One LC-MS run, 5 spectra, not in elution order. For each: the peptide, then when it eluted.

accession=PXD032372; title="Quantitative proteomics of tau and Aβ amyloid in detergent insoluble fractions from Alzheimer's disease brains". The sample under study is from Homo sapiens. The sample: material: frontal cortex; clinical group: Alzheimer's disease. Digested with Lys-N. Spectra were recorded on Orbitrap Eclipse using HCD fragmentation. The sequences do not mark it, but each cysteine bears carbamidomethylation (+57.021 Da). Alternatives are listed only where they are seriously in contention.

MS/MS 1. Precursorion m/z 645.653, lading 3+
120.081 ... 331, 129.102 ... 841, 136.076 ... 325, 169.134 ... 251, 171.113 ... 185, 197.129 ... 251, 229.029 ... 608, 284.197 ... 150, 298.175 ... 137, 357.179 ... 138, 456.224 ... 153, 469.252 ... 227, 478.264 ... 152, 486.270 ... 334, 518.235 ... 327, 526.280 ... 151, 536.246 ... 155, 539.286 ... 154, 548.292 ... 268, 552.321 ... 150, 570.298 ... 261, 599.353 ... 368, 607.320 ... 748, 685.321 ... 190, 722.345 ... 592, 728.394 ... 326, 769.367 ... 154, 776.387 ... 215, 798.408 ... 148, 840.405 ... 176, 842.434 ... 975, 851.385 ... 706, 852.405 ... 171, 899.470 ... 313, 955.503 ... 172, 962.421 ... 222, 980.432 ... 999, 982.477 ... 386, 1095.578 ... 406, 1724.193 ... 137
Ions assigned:
y5 607.320
y6 722.345
y7 851.385
y8 980.432
b5 486.270
b6 599.353
b7 728.394
b8 842.434
b9²⁺ 478.264
y2-H2O 171.113
y8-H2O 962.421
b3-H2O²⁺ 120.081
b9-H2O²⁺ 469.252
internal IEN 357.179
Possible identities:
#1 KAGTQIENIEEDFRDGL (prob. 99%)
tR = 79.8 min

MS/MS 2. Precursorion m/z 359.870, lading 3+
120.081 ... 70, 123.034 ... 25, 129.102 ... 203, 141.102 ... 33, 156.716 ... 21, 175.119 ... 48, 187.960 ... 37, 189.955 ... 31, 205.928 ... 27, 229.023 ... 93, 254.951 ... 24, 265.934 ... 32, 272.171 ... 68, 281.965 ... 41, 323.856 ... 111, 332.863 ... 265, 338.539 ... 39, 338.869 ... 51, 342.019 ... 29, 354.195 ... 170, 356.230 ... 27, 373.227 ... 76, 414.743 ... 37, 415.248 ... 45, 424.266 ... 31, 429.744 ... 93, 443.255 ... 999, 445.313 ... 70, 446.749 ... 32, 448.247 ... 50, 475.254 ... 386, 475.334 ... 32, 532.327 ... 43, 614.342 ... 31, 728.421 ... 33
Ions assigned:
y1 175.119
y2 272.171
y4 532.327
y6²⁺ 373.227
y7²⁺ 446.749
y8²⁺ 475.254
y6-NH3 728.421
y7-CH4SO²⁺ 414.743
y8-CH4SO²⁺ 443.255
precursor-CH4SO³⁺ 338.539
precursor-NH3³⁺ 354.195
imm F 120.081
Possible identities:
#1 KGM[+15.9949]GRFIPR (prob. 99%)
tR = 27.5 min

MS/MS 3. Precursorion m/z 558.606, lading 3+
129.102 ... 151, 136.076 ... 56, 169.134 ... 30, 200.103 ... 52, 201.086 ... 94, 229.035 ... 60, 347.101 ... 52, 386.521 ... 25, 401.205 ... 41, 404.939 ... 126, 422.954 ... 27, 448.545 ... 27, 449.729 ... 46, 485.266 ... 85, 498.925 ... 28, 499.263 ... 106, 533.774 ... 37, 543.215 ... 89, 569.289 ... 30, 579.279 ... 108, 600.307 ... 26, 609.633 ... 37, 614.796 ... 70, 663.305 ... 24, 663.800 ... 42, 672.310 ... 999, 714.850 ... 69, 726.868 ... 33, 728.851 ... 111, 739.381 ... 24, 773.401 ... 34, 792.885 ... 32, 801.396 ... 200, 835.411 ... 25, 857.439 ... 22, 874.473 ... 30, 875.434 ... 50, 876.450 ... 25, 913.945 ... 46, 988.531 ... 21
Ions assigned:
b6 801.396
b6²⁺ 401.205
b7²⁺ 449.729
b8²⁺ 499.263
b9²⁺ 579.279
b10²⁺ 614.796
b11²⁺ 672.310
b12²⁺ 728.851
b13²⁺ 792.885
y2-H2O 200.103
y2-NH3 201.086
b11-H2O²⁺ 663.305
b11-NH3²⁺ 663.800
a6 773.401
internal CAD 347.101
imm Y 136.076
Possible identities:
#1 KRYESHPVCADLQA (prob. 99%)
tR = 29.3 min

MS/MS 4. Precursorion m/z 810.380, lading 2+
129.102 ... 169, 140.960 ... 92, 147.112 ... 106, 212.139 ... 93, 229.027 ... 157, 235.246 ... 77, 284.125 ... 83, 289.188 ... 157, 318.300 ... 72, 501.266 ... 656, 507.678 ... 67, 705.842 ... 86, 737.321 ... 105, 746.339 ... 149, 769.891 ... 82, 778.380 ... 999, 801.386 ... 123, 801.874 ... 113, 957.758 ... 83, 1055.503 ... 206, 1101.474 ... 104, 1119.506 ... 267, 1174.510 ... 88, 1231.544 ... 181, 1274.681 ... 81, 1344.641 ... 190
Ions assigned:
y1 147.112
y3 289.188
y5 501.266
y11 1174.510
y12 1231.544
y13 1344.641
y14²⁺ 746.339
b10 1119.506
b14²⁺ 737.321
y1-H2O 129.102
b2-CH4SO 212.139
b10-CH4SO 1055.503
b10-H2O 1101.474
precursor-CH4SO²⁺ 778.380
precursor-H2O²⁺ 801.386
precursor-NH3²⁺ 801.874
internal PDA 284.125
Possible identities:
#1 KM[+15.9949]LGGDEEKDPDAAK (prob. 99%)
tR = 18.7 min

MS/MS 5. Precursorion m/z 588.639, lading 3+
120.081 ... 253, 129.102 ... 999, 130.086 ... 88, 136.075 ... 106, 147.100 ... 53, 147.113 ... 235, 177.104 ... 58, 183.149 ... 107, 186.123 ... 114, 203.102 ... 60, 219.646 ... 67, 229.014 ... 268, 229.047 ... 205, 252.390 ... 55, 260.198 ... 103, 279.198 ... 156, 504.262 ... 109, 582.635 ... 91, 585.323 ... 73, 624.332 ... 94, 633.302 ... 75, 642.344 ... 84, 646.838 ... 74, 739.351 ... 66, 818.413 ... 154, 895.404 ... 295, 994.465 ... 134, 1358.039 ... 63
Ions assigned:
y1 147.113
y2 260.198
y4 504.262
y5 633.302
y7 895.404
y8 994.465
y11²⁺ 646.838
y14²⁺ 818.413
b5 585.323
b6 642.344
y1-H2O 129.102
y1-NH3 130.086
b6-H2O 624.332
precursor-H2O³⁺ 582.635
internal GK 186.123
imm F 120.081
Possible identities:
#1 KVEDLGKVDFEDEIK (prob. 99%)
tR = 59.4 min